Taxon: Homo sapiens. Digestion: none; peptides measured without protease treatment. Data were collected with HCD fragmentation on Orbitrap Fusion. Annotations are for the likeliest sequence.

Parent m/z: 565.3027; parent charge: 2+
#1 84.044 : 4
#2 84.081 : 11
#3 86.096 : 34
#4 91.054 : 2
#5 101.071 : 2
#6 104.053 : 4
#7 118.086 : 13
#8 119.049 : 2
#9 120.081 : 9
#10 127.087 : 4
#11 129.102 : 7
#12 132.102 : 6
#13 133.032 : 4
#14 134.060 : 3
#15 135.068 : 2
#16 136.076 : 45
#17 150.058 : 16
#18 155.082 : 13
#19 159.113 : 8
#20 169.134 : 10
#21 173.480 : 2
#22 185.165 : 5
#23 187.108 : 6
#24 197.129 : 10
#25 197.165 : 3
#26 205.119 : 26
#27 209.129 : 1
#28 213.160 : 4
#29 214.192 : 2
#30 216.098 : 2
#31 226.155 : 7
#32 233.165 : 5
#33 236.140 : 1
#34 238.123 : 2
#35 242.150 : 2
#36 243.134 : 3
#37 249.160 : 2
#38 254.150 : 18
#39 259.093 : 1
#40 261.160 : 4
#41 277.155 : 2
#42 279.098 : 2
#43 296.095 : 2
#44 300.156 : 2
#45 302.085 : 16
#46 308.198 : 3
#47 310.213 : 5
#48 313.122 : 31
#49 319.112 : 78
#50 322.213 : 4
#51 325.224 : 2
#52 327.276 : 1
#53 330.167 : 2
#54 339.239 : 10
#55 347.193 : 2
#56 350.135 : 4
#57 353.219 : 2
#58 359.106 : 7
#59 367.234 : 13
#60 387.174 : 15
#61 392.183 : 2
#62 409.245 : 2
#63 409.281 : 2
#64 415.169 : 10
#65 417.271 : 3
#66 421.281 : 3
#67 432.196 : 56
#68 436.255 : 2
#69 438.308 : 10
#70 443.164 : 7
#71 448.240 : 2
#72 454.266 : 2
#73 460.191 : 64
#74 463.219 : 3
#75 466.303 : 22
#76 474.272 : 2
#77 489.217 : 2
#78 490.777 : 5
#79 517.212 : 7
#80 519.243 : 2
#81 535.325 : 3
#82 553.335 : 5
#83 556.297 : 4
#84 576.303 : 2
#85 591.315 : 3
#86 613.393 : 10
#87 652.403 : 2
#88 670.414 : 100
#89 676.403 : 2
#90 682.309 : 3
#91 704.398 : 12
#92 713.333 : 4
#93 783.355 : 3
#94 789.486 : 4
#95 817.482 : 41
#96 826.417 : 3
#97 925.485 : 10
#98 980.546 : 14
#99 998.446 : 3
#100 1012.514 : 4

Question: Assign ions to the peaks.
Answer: 84.081 immonium K-NH3 | 86.096 immonium L/I | 104.053 immonium M | 136.076 immonium Y | 150.058 y(1) | 214.192 a(2) | 300.156 internal-DAL | 313.122 y(2) | 350.135 internal-YDA | 392.183 internal-IYD | 409.245 b(7)++ | 463.219 internal-IYDA | 490.777 b(8)++ | 556.297 prec-H2O++ | 591.315 b(5) | 676.403 a(6) | 704.398 b(6) | 789.486 a(7) | 817.482 b(7) | 980.546 b(8)

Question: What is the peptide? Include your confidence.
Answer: KIYDALIYM (high, 95%)
Apparently also in the isolation window: FLEEYTSQL [z=2] - 132.102 y(1) | 261.160 b(2) | 347.193 y(3) | 448.240 y(4) | 519.243 b(4) | 682.309 b(5) | 783.355 b(6) | 998.446 b(8)